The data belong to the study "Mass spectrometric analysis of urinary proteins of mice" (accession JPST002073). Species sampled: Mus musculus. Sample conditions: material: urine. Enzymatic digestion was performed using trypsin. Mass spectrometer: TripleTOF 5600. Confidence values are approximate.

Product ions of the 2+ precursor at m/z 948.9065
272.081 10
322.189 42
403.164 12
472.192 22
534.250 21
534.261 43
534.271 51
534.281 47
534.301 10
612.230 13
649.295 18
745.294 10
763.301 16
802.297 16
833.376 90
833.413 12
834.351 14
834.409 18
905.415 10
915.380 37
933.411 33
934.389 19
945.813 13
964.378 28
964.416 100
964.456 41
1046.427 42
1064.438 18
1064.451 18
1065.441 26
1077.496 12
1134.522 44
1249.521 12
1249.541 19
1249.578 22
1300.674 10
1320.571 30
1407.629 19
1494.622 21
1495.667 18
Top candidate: EC(cam)LSSADGIMPSDPDFR
Confidence in the match: very strong
Mods: carbamidomethylation on C2
Precursor error: -2.4 ppm
Explained intensity: 60%
Backbone bonds with an ion: 11 of 16
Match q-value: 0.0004
From protein: Desmocollin-3 (Dsc3, P55850)
Position in protein: 56-72
Protein's organism: Mus musculus
Neutral mass: 1895.798 Da
Residues the ladder does not order: E1-L3, P11-S12, P14-D15, F16-R17
Assigned peaks: y2 322.19; b3 403.16; b4-H2O 472.19; y4 534.27; y5 649.30; b7-H2O 745.29; b7 763.30; b8-H2O 802.30; y7 833.38; b9-H2O 915.38; b9 933.41; y8 964.42; b10-H2O 1046.43; b10 1064.44; y9 1077.50; y10 1134.52; y11 1249.54; y12 1320.57; y13 1407.63